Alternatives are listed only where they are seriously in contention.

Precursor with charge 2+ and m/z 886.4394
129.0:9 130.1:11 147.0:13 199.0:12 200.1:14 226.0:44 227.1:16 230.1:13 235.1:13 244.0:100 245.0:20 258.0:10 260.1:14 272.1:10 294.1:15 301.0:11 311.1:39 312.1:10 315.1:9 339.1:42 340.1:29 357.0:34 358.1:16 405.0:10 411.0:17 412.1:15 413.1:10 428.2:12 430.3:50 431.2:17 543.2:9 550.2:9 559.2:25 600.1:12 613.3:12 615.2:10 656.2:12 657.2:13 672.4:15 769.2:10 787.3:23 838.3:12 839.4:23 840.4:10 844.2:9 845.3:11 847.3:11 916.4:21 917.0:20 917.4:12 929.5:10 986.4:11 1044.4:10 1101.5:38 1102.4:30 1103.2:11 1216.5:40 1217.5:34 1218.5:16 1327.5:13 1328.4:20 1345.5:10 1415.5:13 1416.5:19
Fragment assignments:
244.0	b2
430.3	y4
226.0	b2-H2O
339.1	b3-H2O
1216.5	y11
1101.5	y10
1217.5	y11 iso1
357.0	b3
1102.4	y10 iso1
559.2	y5
787.3	y7
839.4	b8-NH3
916.4	y8
431.2	y4 iso1
411.0	b4-NH3
672.4	y6
260.1	y2
1327.5	y12-NH3
147.0	y1
1415.5	y13
428.2	b4
838.3	b8-H2O
1044.4	y9
840.4	b8-NH3 iso1
129.0	y1-H2O
Peptide candidates:
* ENIAQDGQEDLEGLIK, 99%
Monoisotopic mass: 1770.8636 Da
Matched intensity: 55%
Bond coverage: 13 of 15
Stretches of unproven order: E1-N2, G13-L14

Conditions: The material is from Trichodesmium erythraeum IMS101. Conditions of this sample: strain: IMS101. Digestion enzyme: trypsin. Instrument | Orbitrap Fusion. Fragment m/z values are accurate only to about 0.5.